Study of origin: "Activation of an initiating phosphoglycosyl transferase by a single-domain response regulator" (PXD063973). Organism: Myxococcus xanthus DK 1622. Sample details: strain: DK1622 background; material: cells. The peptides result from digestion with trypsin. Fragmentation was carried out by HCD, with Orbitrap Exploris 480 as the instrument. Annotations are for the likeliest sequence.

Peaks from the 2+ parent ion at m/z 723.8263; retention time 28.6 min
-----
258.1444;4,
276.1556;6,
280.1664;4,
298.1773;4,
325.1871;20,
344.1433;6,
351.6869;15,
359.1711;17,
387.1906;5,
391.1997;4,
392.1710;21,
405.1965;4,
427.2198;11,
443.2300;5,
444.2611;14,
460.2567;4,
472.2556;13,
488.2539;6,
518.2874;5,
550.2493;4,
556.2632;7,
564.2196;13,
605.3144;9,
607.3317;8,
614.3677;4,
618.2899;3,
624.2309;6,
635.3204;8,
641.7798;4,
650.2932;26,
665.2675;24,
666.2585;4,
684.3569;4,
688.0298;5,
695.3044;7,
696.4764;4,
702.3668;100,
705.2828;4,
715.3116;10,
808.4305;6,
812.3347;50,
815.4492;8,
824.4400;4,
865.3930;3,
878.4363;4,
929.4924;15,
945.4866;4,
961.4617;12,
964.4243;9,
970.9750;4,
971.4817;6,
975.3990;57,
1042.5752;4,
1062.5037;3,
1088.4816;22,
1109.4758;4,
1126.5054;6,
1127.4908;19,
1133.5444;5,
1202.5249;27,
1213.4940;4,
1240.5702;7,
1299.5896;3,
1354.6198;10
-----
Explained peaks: y3 = 392.1710, y5 = 564.2196, y6 = 665.2675, y7 = 812.3347, y8 = 975.3990, y9 = 1088.4816, y10 = 1202.5249, y11 = 1299.5896, y11++ = 650.2932, b3 = 359.1711, b4 = 472.2556, b5 = 635.3204, y11-NH3++ = 641.7798, b5-NH3 = 618.2899, a4 = 444.2611, parent-NH3++ = 715.3116, int PNL = 325.1871, int NLY = 391.1997, int PNLY = 488.2539
Candidate: FPNLYFTGDGC[+57.0215]R (99%)
Monoisotopic mass: 1445.6398 Da | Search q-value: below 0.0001 | From protein: Acetyl-coenzyme A synthetase (acsA, Q1D030) | Protein positions: 492-503 | Taxon: Myxococcus xanthus | Order taken from the database: G8-D9, G10-R12
Probable second peptide in the scan: VEDFTKDEYLNIPSLEEK [z=3] - y2 = 276.1556, b3 = 344.1433, y3 = 405.1965, y5 = 605.3144, y6 = 702.3668, y7 = 815.4492, y8 = 929.4924, b8 = 964.4243, y9 = 1042.5752, b9 = 1127.4908, b10 = 1240.5702, b11 = 1354.6198